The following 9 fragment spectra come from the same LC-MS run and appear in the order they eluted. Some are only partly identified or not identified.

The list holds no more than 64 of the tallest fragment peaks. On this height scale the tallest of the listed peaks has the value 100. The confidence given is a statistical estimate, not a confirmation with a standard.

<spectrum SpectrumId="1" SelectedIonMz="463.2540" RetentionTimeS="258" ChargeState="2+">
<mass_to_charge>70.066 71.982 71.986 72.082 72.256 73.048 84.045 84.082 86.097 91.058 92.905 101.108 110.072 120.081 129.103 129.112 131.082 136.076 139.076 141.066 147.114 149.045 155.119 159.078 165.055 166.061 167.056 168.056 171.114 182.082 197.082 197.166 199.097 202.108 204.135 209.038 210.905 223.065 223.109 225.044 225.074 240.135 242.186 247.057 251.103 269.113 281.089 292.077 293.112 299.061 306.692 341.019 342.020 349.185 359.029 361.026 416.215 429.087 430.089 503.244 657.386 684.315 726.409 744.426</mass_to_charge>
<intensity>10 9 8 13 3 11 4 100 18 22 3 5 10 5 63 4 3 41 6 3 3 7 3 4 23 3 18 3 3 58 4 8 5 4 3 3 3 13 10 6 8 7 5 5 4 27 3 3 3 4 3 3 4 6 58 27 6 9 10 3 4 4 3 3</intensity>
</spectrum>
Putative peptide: KIKESASY
Conf.: weak, 50%
Not ruled out: -
Ions assigned:
84.05  Imm-E-H2O
84.08  Imm-K-NH3
86.10  Imm-L/I
101.11  a1
136.08  Imm-Y
182.08  y1
242.19  b2
251.10  y2-H2O
269.11  y2
416.22  KESA internal
657.39  b6
684.32  y6
726.41  b7-H2O
744.43  b7

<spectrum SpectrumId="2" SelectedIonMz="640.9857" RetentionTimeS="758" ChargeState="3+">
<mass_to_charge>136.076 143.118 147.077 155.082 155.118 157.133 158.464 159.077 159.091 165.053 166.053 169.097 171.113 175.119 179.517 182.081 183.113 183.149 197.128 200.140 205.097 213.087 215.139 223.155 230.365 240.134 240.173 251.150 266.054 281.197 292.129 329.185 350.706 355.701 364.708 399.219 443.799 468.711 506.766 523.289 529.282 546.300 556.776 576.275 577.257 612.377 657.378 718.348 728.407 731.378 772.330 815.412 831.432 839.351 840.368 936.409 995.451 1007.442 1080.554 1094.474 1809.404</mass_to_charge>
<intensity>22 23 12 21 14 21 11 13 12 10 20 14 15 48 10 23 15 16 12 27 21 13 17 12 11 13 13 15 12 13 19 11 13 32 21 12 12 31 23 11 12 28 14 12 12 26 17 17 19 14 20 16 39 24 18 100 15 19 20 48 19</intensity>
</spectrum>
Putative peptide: RSPSTKAVSAPGESERDF
Conf.: strong, 90%
Not ruled out: -
Ions assigned:
329.19  b6 2+
355.70  b7-H2O 2+
364.71  b7 2+
468.71  y8 2+
529.28  b5
657.38  b6
728.41  b7
839.35  y7
936.41  y8
1007.44  y9
1094.47  y10

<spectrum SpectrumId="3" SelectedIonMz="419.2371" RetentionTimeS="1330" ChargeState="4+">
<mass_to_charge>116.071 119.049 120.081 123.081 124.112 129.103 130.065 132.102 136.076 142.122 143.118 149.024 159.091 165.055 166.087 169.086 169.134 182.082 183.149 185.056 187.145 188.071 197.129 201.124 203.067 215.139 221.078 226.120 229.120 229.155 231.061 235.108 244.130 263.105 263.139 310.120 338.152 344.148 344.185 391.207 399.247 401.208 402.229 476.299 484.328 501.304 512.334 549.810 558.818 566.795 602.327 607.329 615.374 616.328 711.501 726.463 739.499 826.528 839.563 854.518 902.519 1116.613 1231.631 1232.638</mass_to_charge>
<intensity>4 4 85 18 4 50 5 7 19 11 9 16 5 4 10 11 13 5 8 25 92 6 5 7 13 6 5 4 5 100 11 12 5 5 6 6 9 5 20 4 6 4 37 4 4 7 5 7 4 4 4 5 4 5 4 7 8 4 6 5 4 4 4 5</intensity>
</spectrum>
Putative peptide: TIDDFDKINRKVPL
Conf.: very strong, 98%
Not ruled out: -
Ions assigned:
120.08  Imm-F
132.10  y1
187.15  a2
197.13  b2-H2O
201.12  ID-CO internal
203.07  DD-CO internal
215.14  b2
229.12  ID internal
229.16  y2
231.06  DD internal
235.11  DF-CO internal
244.13  DK internal
263.11  DF internal
344.15  IDD internal
399.25  NRK internal
484.33  y8 2+
512.33  KINR internal
615.37  y10 2+
726.46  y6

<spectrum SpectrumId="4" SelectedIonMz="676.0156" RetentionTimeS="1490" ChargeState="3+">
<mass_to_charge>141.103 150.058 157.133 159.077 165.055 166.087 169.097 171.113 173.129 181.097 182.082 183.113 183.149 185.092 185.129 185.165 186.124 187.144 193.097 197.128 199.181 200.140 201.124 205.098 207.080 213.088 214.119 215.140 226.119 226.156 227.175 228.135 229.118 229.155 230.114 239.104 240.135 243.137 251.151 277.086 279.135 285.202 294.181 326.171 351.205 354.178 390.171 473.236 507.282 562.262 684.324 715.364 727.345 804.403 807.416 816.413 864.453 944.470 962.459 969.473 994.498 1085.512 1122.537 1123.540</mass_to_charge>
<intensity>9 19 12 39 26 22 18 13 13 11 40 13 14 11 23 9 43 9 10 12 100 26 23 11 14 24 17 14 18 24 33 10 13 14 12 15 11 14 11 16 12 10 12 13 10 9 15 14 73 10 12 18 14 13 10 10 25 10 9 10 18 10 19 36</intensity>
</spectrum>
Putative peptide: SAAKDLETQINKGGDFGKF
Conf.: strong, 90%
Not ruled out: -
Ions assigned:
159.08  b2
166.09  y1
230.11  b3
294.18  y2
351.21  y3
473.24  b5
715.36  b7
727.35  y7
816.41  b8
944.47  b9
969.47  y9

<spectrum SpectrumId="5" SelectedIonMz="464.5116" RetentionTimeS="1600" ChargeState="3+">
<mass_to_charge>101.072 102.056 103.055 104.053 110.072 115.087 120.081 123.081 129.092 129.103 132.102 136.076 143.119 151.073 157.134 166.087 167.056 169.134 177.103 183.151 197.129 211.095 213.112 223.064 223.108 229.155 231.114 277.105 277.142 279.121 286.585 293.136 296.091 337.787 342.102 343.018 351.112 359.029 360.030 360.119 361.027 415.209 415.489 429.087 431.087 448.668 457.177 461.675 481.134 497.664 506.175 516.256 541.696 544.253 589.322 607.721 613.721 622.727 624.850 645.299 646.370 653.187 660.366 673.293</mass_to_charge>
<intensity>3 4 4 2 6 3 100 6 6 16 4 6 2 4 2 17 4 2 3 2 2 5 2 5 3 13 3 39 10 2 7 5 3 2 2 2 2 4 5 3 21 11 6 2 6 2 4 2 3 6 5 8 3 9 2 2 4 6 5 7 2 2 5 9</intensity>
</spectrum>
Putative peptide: no reliable match

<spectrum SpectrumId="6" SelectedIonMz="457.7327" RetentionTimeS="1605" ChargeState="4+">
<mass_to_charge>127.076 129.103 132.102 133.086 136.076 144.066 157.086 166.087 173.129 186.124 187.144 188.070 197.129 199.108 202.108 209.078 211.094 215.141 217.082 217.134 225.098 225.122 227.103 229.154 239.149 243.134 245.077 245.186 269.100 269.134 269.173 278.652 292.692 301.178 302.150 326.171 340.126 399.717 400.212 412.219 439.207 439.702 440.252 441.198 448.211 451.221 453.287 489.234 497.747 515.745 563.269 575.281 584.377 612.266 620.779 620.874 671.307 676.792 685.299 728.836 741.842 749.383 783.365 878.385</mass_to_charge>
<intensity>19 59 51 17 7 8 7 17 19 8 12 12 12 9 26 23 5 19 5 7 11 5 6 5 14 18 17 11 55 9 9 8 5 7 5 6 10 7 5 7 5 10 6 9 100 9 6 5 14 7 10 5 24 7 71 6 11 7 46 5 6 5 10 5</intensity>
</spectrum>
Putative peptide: SHDRRGADVMDEITIL
Conf.: very strong, 99%
Not ruled out: -
Ions assigned:
132.10  y1
225.10  b2
245.19  y2
340.13  b3
439.21  b8-H2O 2+
439.70  b8-NH3 2+
448.21  b8 2+
489.23  b9-NH3 2+
497.75  b9 2+
563.27  b10 2+
612.27  b11-NH3 2+
620.78  b11 2+
676.79  b12-NH3 2+
685.30  b12 2+
741.84  b13 2+
783.37  b14-H2O 2+
878.39  b8-NH3

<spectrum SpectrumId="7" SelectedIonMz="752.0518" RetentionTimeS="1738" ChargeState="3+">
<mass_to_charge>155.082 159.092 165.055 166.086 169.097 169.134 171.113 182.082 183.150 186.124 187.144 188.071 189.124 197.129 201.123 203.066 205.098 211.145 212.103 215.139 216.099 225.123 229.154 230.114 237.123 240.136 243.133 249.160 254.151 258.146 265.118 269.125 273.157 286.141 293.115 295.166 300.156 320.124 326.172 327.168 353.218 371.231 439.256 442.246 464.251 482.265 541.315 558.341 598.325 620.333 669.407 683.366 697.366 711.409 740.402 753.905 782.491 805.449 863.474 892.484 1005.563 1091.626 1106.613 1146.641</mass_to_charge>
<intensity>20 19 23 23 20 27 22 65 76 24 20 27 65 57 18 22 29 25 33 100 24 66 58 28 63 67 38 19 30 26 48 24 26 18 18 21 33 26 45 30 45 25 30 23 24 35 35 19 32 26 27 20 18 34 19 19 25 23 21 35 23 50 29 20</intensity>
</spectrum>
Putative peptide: AVRDVKLYEDGFIQTQSDGL
Conf.: strong, 90%
Not ruled out: -
Ions assigned:
171.11  b2
189.12  y2
286.14  y3-H2O
442.25  b4
541.32  b5
669.41  b6
697.37  b12 2+
753.91  b13 2+
782.49  b7

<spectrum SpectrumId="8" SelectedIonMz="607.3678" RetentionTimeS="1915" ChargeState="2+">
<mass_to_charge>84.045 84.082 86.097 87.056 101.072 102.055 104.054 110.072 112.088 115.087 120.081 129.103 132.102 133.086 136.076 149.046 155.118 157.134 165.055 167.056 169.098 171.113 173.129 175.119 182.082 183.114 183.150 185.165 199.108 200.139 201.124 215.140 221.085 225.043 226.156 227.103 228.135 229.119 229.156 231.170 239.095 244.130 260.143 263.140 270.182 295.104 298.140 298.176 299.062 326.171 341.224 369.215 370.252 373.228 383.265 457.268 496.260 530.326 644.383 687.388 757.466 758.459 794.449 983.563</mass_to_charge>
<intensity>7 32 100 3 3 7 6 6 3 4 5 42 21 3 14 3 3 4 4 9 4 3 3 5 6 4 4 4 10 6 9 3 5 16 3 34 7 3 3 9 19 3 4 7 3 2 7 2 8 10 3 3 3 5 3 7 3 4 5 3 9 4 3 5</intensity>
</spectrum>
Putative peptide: MKIISLAPEVL
Conf.: moderate, 75%
Not ruled out: -
Ions assigned:
84.05  Imm-E-H2O
84.08  Imm-K-NH3
86.10  Imm-L/I
102.06  Imm-E
104.05  Imm-M
132.10  y1
231.17  y2
260.14  b2
298.14  APE internal
326.17  PEV internal
369.22  SLAP internal
373.23  b3
457.27  y4
757.47  b7
983.56  b9

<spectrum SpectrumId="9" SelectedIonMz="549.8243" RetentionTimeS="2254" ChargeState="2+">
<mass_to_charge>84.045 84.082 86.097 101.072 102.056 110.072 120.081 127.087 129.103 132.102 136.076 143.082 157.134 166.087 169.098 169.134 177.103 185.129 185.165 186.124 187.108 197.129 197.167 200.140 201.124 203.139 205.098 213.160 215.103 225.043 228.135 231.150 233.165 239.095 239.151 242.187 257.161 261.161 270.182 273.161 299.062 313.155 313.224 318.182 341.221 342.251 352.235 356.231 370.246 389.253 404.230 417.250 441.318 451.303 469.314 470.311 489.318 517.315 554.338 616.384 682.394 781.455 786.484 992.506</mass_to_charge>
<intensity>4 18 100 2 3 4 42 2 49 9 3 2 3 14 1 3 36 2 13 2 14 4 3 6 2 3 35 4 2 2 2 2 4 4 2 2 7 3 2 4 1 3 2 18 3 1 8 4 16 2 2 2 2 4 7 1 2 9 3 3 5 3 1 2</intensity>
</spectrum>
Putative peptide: LAGAGLAAGVWL
Conf.: very weak, 35%
Not ruled out: GFLVGAKLFF [very weak, 35%]
Ions assigned, assuming the first:
86.10  Imm-L/I
132.10  y1
157.13  a2
185.13  b2
228.14  AGV internal
318.18  y2
417.25  y3
554.34  b7
682.39  b9
781.46  b10

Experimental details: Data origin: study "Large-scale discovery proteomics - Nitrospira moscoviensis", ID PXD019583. Source species: Nitrospira moscoviensis. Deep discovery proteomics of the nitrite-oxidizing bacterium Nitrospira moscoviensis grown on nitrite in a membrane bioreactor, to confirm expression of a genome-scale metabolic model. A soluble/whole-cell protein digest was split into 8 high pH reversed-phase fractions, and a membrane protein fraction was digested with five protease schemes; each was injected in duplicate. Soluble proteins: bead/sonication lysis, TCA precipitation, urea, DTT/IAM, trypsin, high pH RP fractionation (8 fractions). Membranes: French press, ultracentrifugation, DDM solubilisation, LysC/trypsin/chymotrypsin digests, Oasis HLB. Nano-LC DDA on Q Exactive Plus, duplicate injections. Experimental condition: strain: M-1; genome: NZ_CP011801.1; material: cells; medium: NOB mineral salts medium with nitrite; setting: membrane bioreactor, steady state; extract: membrane protein fraction (DDM solubilised). The proteins underwent chymotrypsin digestion.